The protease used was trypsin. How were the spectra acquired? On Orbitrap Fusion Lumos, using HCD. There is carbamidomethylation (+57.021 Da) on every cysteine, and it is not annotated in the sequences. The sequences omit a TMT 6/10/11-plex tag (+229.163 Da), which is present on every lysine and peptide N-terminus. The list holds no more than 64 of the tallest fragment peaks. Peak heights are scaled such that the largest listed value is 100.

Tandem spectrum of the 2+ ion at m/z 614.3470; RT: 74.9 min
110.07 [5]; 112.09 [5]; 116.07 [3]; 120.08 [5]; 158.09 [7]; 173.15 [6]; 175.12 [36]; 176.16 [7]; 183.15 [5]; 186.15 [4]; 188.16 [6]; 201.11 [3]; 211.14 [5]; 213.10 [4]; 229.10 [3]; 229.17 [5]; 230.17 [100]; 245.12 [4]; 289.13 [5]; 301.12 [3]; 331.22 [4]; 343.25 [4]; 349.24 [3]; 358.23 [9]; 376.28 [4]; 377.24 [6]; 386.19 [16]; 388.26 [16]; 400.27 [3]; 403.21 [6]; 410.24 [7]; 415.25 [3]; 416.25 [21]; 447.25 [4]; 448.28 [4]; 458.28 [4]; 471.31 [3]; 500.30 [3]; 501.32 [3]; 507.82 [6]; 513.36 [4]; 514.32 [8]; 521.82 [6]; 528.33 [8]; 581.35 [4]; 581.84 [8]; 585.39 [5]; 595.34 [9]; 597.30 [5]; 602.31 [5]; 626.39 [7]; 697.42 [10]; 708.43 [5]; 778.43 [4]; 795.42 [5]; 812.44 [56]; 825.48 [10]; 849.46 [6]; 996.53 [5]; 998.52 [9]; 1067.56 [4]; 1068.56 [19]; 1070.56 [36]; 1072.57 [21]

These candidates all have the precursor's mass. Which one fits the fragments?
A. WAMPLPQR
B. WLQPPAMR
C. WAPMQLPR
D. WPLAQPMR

Candidate D, WPLAQPMR. For the b and y ions, the match counts are 3 for A, 3 for B, 3 for C and 8 for D.

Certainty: 0.99
Peak labels: 175.12 -> y1 +R, 403.21 -> y3 +PM, 602.31 -> y5 +AQ, 812.44 -> y7 +PL, 416.25 -> b1 +W, 626.39 -> b3 +PL, 697.42 -> b4 +A, 825.48 -> b5 +Q, 158.09 -> y1-NH3, 289.13 -> y2-NH3, 386.19 -> y3-NH3, 795.42 -> y7-NH3, 388.26 -> a1, 410.24 -> int PLAQ, 112.09 -> imm. R-NH3, 230.17 -> cleaved tag